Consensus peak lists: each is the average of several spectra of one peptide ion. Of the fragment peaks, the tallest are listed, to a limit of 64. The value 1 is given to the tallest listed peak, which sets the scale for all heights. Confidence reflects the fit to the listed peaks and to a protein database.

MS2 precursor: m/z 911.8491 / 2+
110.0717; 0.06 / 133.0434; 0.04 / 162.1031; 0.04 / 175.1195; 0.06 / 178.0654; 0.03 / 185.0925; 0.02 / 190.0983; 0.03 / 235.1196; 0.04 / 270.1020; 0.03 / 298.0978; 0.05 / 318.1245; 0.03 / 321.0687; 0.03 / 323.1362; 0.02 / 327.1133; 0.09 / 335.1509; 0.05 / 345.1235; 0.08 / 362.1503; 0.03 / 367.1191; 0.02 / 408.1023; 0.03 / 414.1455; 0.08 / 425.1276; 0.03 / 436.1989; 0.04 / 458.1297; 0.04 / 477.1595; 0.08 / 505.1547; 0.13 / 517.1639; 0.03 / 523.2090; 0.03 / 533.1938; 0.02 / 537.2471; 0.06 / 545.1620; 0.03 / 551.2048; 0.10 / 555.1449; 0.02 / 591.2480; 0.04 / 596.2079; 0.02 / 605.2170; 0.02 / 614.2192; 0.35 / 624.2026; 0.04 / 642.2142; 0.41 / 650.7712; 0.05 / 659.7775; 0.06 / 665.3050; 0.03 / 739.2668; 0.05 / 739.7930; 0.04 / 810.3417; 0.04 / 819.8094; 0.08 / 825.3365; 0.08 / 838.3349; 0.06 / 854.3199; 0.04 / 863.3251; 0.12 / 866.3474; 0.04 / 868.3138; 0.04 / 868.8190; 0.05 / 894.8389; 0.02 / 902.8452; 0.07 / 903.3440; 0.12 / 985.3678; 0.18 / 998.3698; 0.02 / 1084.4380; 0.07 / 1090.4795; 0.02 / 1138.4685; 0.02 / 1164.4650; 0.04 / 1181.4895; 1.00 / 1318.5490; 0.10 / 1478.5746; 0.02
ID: PSC[+57.0215]C[+57.0215]HPVC[+57.0215]C[+57.0215]QTTC[+57.0215]R, high, 99%
Intensity explained: 85%; Bond coverage: 13 of 13
Marked peaks: imm H at 110.0717; imm C(cam) at 133.0434; y1 at 175.1195; b2 at 185.0925; int. HP at 235.1196; int. C[+57.0215]H-CO at 270.1020; int. C[+57.0215]H at 298.0978; y2-NH3 at 318.1245; int. C[+57.0215]C[+57.0215] at 321.0687; b3-H2O at 327.1133; y2 at 335.1509; b3 at 345.1235; int. SC[+57.0215]C[+57.0215] at 408.1023; y3 at 436.1989; int. C[+57.0215]C[+57.0215]H at 458.1297; a4 at 477.1595; b4 at 505.1547; y4 at 537.2471; int. SC[+57.0215]C[+57.0215]H at 545.1620; y9^2 at 591.2480; a5 at 614.2192; b5-H2O at 624.2026; b5 at 642.2142; y10-H2O^2 at 650.7712; y10^2 at 659.7775; y5 at 665.3050; b6 at 739.2668; y11^2 at 739.7930; a7 at 810.3417; y12^2 at 819.8094; y6 at 825.3365; b7 at 838.3349; y13-H2O^2 at 854.3199; y13^2 at 863.3251; parent-H2O^2 at 902.8452; parent-NH3^2 at 903.3440; y7 at 985.3678; b8 at 998.3698; y8 at 1084.4380; y9-NH3 at 1164.4650; y9 at 1181.4895; y10 at 1318.5490; y11 at 1478.5746

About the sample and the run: The biological material was derived from Homo sapiens. Fragmentation was carried out by HCD.